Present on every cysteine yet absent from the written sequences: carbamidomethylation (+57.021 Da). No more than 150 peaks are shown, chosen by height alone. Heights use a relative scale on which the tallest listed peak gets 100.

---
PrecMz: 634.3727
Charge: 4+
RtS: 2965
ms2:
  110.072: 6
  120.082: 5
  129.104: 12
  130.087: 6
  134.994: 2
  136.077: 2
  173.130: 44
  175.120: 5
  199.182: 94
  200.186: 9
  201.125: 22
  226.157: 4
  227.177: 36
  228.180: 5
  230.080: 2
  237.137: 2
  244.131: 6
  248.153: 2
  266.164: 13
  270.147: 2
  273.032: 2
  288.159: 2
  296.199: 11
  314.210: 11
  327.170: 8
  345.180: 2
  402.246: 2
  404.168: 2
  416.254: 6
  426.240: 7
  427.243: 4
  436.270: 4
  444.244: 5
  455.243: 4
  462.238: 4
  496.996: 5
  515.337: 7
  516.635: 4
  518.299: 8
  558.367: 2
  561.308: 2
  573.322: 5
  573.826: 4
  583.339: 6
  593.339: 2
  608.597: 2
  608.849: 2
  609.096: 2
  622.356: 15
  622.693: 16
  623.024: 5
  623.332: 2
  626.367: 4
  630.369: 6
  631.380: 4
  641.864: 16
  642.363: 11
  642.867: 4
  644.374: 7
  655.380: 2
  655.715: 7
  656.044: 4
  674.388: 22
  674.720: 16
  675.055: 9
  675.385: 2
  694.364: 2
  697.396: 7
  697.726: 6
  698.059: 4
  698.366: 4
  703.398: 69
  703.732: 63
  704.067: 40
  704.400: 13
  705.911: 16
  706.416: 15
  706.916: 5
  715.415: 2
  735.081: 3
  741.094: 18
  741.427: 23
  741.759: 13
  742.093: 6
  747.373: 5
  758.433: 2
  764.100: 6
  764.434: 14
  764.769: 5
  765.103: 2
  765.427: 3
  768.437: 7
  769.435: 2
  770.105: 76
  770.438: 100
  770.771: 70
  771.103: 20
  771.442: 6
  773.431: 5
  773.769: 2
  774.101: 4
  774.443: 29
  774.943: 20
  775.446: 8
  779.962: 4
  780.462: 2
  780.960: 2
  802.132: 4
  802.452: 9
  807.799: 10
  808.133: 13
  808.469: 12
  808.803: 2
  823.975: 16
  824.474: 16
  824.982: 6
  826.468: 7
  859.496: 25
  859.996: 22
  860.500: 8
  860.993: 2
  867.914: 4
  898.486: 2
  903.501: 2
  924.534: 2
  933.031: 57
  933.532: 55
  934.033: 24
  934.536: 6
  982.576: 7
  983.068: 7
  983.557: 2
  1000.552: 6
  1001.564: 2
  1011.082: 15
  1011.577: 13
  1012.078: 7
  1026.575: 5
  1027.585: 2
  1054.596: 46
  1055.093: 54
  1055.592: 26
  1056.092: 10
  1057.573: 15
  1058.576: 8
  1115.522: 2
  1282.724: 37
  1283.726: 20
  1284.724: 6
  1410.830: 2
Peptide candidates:
1. LLSLSGVFAVHKPKGPTSAELLNR (prob. 0.99)
Calculated mass: 2533.4380 Da; Mass error: +9.3 ppm; Bonds covered: 22 of 23; Species: Homo sapiens; Neutral mass: 2533.462 Da
Fragment assignments: [(110.072, "immonium H"), (120.082, "immonium F"), (173.130, "internal LS-CO"), (175.120, "y1"), (199.182, "a2"), (200.186, "a2 isotope"), (201.125, "internal LS"), (226.157, "internal KP"), (227.177, "b2"), (228.180, "b2 isotope"), (237.137, "internal VH"), (244.131, "internal SGV"), (266.164, "internal HK"), (270.147, "internal SLS-H2O"), (288.159, "internal SLS"), (296.199, "b3-H2O"), (314.210, "b3"), (345.180, "internal SLSG"), (402.246, "y3"), (436.270, "internal AVHK"), (455.243, "internal FAVH"), (515.337, "y4"), (516.635, "y14³⁺"), (593.339, "y11²⁺"), (622.356, "y17³⁺"), (622.693, "y17³⁺ isotope"), (623.024, "y17³⁺ 2nd isotope"), (626.367, "y5-H2O"), (641.864, "y12²⁺"), (642.363, "y12²⁺ isotope"), (642.867, "y12²⁺ 2nd isotope"), (644.374, "y5"), (655.380, "y18³⁺"), (674.388, "y19³⁺"), (674.720, "y19³⁺ isotope"), (675.055, "y19³⁺ 2nd isotope"), (675.385, "y19³⁺ 3rd isotope"), (703.398, "y20³⁺"), (703.732, "y20³⁺ isotope"), (704.067, "y20³⁺ 2nd isotope"), (704.400, "y20³⁺ 3rd isotope"), (705.911, "y13²⁺"), (706.416, "y13²⁺ isotope"), (706.916, "y13²⁺ 2nd isotope"), (715.415, "y6"), (741.094, "y21³⁺"), (741.427, "y21³⁺ isotope"), (741.759, "y21³⁺ 2nd isotope"), (742.093, "y21³⁺ 3rd isotope"), (770.105, "y22³⁺"), (770.438, "y22³⁺ isotope"), (770.771, "y22³⁺ 2nd isotope"), (771.103, "y22³⁺ 3rd isotope"), (774.443, "y14²⁺"), (774.943, "y14²⁺ isotope"), (775.446, "y14²⁺ 2nd isotope"), (802.452, "y7"), (807.799, "y23³⁺"), (808.133, "y23³⁺ isotope"), (808.469, "y23³⁺ 2nd isotope"), (808.803, "y23³⁺ 3rd isotope"), (823.975, "y15²⁺"), (824.474, "y15²⁺ isotope"), (824.982, "y15²⁺ 2nd isotope"), (859.496, "y16²⁺"), (859.996, "y16²⁺ isotope"), (860.500, "y16²⁺ 2nd isotope"), (903.501, "y8"), (933.031, "y17²⁺"), (933.532, "y17²⁺ isotope"), (934.033, "y17²⁺ 2nd isotope"), (934.536, "y17²⁺ 3rd isotope"), (1000.552, "y9"), (1001.564, "y9 isotope"), (1011.082, "y19²⁺"), (1011.577, "y19²⁺ isotope"), (1012.078, "y19²⁺ 2nd isotope"), (1054.596, "y20²⁺"), (1055.093, "y20²⁺ isotope"), (1055.592, "y20²⁺ 2nd isotope"), (1056.092, "y20²⁺ 3rd isotope"), (1057.573, "y10"), (1058.576, "y10 isotope"), (1282.724, "y12"), (1283.726, "y12 isotope"), (1284.724, "y12 2nd isotope"), (1410.830, "y13")]

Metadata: Organism of origin: Homo sapiens. Protease used: trypsin. Method used for fragmentation: HCD.